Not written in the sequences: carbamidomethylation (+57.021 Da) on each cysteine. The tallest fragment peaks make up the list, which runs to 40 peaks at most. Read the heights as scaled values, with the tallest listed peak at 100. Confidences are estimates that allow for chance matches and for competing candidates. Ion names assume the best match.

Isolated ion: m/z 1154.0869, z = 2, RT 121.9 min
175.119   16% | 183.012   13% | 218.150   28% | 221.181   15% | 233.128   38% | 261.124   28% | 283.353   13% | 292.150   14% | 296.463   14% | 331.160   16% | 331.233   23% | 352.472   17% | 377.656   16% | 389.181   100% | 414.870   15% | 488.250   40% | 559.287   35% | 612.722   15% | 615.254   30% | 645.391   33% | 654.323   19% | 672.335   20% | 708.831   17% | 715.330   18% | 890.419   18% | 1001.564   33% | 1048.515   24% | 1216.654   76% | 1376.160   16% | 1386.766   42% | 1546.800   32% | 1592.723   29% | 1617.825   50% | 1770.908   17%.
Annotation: 218.150: y2, 331.233: y3, 389.181: internal PYQ, 488.250: internal PYQV, 559.287: internal PYQVA, 645.391: y6, 672.335: b6-H2O, 1001.564: y10, 1216.654: y12, 1386.766: y14, 1546.800: y15, 1617.825: y16
Sequences that fit:
1. TTPYQVACGISQGLADNTVIAK (90%)
Formula: C99H163N27O34S; Precursor mass error: +0.7 ppm; Backbone bonds with an ion: 8 of 21; Order not fixed by the main ion series: T1-V6, G9-I10, S11-Q12, G13-D16, N17-V19, A21-K22

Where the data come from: Species of origin: Dicentrarchus labrax. Conditions of this sample: material: liver; time: 85 days of feeding. The protein sample was treated with trypsin for digestion. Instrument: Q Exactive.